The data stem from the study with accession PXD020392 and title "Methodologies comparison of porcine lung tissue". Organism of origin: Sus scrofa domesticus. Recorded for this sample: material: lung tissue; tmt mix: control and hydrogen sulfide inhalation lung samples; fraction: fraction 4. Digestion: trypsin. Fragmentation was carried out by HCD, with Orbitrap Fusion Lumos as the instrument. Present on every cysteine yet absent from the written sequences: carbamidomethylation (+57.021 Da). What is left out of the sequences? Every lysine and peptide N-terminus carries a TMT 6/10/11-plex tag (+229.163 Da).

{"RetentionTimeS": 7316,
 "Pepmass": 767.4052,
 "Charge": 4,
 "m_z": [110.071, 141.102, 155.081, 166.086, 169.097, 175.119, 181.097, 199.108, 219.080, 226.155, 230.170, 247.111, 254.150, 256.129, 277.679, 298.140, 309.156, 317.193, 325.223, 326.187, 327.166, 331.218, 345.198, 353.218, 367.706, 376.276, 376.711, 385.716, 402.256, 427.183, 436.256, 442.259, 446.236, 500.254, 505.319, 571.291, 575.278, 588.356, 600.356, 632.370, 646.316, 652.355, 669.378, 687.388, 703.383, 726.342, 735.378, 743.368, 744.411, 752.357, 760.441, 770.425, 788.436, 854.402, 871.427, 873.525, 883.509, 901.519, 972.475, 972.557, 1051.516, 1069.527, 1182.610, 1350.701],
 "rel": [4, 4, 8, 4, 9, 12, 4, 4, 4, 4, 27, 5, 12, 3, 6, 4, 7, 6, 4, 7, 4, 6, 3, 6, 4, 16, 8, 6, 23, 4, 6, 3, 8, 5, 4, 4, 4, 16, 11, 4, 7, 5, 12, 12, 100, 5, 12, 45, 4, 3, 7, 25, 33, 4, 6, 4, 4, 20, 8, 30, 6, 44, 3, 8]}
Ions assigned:
  175.119 y1+ +R
  317.193 y3+ +AA
  446.236 y4+ +E
  575.278 y5+ +E
  646.316 y6+ +A
  743.368 y7+ +P
  871.427 y8+ +Q
  972.475 y9+ +T
  1069.527 y10+ +P
  1182.610 y11+ +L
  1350.701 y13+ +PA
  331.218 b1+ +T
  402.256 b2+ +A
  600.356 b4+ +PT
  687.388 b5+ +S
  788.436 b6+ +T
  901.519 b7+ +I
  972.557 b8+ +A
  726.342 y7-NH3+
  854.402 y8-NH3+
  1051.516 y10-H2O+
  669.378 b5-H2O+
  770.425 b6-H2O+
  883.509 b7-H2O+
  760.441 a6+
  873.525 a7+
  141.102 int. AP-CO
  155.081 int. PG
  169.097 int. AP
  181.097 int. PT-H2O
  199.108 int. PT
  219.080 int. M(ox)A
  247.111 int. VM(ox)
  254.150 int. PGV
  256.129 int. SPA
  298.140 int. PAE
  309.156 int. PTQ-H2O
  327.166 int. PTQ
  353.218 int. PGVV
  427.183 int. PAEE
  500.254 int. PGVVM(ox)
  571.291 int. PGVVM(ox)A
  230.170 tag ion
Proposed sequence: TAPTSTIAPGVVM(ox)ASSPALPTQPAEEAAR
Estimated confidence: 0.99
Elemental formula: C129[13C]4H221N34[15N]O45S
Calculated mass: 3065.5906 Da
Share of listed intensity explained: 68%
Bond coverage: 18 of 28
Order taken from the database: P3-T4, P9-S16, P17-A18